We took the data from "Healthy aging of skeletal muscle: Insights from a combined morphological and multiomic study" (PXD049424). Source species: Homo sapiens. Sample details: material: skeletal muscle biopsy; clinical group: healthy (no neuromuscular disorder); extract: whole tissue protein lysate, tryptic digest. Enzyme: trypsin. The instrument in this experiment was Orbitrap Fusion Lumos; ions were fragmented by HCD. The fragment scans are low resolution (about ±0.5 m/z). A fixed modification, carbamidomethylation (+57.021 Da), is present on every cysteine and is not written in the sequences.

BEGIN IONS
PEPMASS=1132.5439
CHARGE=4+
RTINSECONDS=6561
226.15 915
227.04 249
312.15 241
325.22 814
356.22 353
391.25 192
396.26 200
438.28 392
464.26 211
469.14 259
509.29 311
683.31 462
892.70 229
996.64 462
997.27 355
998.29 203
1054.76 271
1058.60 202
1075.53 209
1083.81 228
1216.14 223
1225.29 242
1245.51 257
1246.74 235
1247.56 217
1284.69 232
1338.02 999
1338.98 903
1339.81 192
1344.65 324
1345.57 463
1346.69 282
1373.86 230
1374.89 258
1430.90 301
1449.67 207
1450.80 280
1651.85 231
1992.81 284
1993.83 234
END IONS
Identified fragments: y3 +FPK 391.25, y17 1992.81, y17^2+ 997.27, y18^2+ +D 1054.76, y21^2+ +EIV 1225.29, y23^2+ +PE 1338.02, y23^3+ 892.70, b9 1075.53, b11 +LG 1245.51, b12 +V 1344.65, y2-18 226.15, y21-18^2+ 1216.14, b15-17 1651.85, y24^2+ or b25^2+ 1373.86, y17 isotope 1993.83
Shortlist:
#1 EAMQQADDWLGVPQVIAPEEIVDPNVDEHSVMTYLSQ(+0.98)FPK, probability 0.25
#2 EAMQQADDWLGVPQVIAPEEIVDPN(+0.98)VDEHSVMTYLSQFPK, probability 0.25
Precursor neutral mass: 4526.146 Da